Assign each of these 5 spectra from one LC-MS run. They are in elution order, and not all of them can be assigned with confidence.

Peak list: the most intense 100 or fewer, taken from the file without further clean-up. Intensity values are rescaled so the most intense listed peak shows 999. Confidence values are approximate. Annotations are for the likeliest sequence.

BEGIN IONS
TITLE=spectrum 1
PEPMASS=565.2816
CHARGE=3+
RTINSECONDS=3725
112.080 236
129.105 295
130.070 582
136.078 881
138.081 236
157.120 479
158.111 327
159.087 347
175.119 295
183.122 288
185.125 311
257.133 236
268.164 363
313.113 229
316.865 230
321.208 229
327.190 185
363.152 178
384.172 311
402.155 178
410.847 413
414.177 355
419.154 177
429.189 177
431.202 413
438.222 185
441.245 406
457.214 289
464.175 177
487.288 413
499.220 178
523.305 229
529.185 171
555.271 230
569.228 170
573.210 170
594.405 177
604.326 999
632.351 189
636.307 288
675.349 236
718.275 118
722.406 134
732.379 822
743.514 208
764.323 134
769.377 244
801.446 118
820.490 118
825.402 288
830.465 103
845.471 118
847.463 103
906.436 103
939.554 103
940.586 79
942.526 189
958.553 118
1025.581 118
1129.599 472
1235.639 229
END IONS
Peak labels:
175.119  y1+ +R
604.326  y5+
675.349  y6+ +A
732.379  y7+ +G
845.471  y8+ +L
185.125  b2+ +IA
431.202  y3-NH3+
136.078  immonium Y
Peptide call: IANDTNYGLGAGVWSR (very likely)
Error: +0.6 ppm | Matched intensity: 25%

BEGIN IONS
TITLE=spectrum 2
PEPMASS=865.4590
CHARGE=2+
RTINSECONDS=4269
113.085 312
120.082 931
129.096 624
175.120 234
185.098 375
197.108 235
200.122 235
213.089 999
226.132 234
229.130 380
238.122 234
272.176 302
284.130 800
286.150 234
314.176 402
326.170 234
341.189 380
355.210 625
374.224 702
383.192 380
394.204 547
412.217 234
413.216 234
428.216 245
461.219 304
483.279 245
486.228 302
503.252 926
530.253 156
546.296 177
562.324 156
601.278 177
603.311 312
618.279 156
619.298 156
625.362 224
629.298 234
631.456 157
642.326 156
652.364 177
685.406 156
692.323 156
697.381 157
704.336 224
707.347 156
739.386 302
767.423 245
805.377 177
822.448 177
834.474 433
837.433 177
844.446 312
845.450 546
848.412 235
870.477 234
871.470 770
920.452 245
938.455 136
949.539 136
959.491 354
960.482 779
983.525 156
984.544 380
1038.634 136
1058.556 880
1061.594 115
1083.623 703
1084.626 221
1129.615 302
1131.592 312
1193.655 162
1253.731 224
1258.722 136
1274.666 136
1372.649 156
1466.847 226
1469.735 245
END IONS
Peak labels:
175.120  y1+ +R
503.252  y5+
618.279  y6+ +D
844.446  y8+ +LI
959.491  y9+ +D
1058.556  y10+ +V
1469.735  y14+
229.130  y2-NH3+
286.150  y3-NH3+
486.228  y5-NH3+
326.170  int LPD
412.217  int PDKA
120.082  immonium F
Peptide call: FLPDKAVDLIDEAGAR (very likely)
Error: -0.7 ppm | Matched intensity: 22%

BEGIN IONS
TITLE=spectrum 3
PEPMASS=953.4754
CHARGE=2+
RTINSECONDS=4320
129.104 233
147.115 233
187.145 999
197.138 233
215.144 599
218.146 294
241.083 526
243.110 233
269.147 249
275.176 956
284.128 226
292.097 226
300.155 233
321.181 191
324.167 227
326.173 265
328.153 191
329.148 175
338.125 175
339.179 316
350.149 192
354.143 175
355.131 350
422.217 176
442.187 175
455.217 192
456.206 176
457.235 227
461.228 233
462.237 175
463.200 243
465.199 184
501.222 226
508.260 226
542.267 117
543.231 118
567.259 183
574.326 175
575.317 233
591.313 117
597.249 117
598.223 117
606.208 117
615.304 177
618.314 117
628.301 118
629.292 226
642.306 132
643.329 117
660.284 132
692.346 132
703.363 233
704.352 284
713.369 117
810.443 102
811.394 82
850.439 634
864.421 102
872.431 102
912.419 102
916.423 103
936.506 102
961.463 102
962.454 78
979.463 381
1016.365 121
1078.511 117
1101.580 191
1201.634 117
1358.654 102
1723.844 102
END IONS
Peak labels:
147.115  y1+ +K
218.146  y2+ +A
275.176  y3+ +G
461.228  y5+ +GE
574.326  y6+ +I
703.363  y7+ +E
850.439  y8+ +F
979.463  y9+ +E
215.144  b2+ +TL
129.104  y1-H2O+
961.463  y9-H2O+
326.173  b3-H2O+
455.217  b4-H2O+
811.394  b7-NH3+
187.145  a2+
300.155  int EIG
Peptide call: TLEENQLVEFEIGEGAK (near certain)
Error: -0.3 ppm | Matched intensity: 38%

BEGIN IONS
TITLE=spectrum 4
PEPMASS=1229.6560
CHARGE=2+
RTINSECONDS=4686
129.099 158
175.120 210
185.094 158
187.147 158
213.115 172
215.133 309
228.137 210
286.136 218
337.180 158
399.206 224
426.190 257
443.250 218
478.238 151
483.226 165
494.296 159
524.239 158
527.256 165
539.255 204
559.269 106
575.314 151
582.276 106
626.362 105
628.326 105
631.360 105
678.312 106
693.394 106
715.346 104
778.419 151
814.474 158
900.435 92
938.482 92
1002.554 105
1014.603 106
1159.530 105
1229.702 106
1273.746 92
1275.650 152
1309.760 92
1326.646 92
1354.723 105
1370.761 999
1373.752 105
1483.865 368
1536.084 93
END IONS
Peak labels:
175.120  y1+ +R
814.474  y7+
1014.603  y9+ +LS
1370.761  y13+
1483.865  y14+ +L
185.094  b2-H2O+
628.326  b7-H2O+
228.137  int AGV
Peptide call: TTITTAGVDDLPGTTLSPILNTTR (toss-up)

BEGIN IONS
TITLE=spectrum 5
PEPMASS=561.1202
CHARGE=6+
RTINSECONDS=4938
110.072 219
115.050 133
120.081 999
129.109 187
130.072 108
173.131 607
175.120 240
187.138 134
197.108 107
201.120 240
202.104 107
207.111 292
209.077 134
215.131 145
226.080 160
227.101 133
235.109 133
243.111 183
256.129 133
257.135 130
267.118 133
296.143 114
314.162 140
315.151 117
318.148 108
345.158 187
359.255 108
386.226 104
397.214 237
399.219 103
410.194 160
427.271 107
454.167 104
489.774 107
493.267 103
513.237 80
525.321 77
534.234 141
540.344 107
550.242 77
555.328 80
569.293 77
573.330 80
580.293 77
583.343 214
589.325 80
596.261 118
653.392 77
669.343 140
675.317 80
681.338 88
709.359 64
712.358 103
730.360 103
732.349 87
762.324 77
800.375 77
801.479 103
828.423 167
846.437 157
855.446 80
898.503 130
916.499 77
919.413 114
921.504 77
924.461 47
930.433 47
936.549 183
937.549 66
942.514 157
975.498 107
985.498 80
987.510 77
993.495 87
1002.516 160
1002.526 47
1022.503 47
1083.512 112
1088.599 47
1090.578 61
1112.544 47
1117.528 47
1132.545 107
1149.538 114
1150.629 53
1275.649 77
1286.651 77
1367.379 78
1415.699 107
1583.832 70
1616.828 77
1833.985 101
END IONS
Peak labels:
175.120  y1+ +R
1002.526  y9+
1286.651  y11+ +HF
1415.699  y12+ +E
201.120  b2+ +SI
427.271  y3-NH3+
985.498  y9-NH3+
1132.545  y10-NH3+
173.131  a2+
256.129  int PSA
399.219  int EGVL
110.072  immonium H
120.081  immonium F
Peptide call: SINQPSAVFQSFTIPESLEHFSGEEGVLRR (toss-up)

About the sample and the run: This sample is of Corynebacterium glutamicum ATCC 13032 origin. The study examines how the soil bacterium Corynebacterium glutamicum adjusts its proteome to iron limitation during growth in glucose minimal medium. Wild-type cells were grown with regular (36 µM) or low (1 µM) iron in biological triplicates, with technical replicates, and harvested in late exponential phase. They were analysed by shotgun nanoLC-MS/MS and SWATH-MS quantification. Digestion enzyme: trypsin. The instrument used was TripleTOF 6600.